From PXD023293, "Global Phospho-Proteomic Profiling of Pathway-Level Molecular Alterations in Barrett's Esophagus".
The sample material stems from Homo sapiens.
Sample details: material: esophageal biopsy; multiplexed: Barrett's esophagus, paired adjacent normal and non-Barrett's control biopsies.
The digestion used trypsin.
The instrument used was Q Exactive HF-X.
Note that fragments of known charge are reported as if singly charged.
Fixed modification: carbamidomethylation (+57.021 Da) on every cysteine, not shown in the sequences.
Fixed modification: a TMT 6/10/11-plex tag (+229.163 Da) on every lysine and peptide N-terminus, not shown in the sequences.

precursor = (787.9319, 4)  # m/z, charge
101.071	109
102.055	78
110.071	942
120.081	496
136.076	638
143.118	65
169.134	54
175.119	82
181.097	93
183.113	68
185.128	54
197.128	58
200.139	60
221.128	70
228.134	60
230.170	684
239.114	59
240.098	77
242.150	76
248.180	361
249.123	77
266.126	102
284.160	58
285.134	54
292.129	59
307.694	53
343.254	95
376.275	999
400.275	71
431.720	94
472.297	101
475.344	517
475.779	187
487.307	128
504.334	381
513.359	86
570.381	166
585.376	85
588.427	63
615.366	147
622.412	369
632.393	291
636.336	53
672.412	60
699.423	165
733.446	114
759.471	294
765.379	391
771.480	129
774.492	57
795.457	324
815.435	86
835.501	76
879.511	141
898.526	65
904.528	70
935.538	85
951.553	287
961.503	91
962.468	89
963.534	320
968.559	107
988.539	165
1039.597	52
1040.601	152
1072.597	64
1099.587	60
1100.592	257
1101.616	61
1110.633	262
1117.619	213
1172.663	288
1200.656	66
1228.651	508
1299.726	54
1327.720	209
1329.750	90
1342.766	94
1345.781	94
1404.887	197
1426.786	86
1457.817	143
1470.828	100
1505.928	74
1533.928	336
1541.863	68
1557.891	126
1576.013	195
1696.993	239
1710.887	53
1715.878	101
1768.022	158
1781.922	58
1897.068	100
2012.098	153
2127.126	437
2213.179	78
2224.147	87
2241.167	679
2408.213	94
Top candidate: LELSVLYKEYAEDDNIYQQK [high]
Modified residues: only the fixed ones; Precursor mass error: +1.2 ppm; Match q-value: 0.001; Protein: Ubiquitin thioesterase OTUB1 (OTUB1, Q96FW1); Order not fixed by the main ion series: L6-K8
Explained peaks: y1 +K 376.275; y2 +Q 504.334; y3 +Q 632.393; y4 +Y 795.457; b1 +L 343.254; b2 +E 472.297; b3 +L 585.376; b4 +S 672.412; b5 +V 771.480; b8 +LYK 1404.887; b9 +E 1533.928; b10 +Y 1696.993; b11 +A 1768.022; b12 +E 1897.068; b13 +D 2012.098; b14 +D 2127.126; b15 +N 2241.167; y2-NH3 487.307; y3-NH3 615.366; b15-NH3 2224.147; a9 1505.928; a15 2213.179; imm. Q 101.071; imm. E 102.055; imm. Y 136.076; cleaved tag 230.170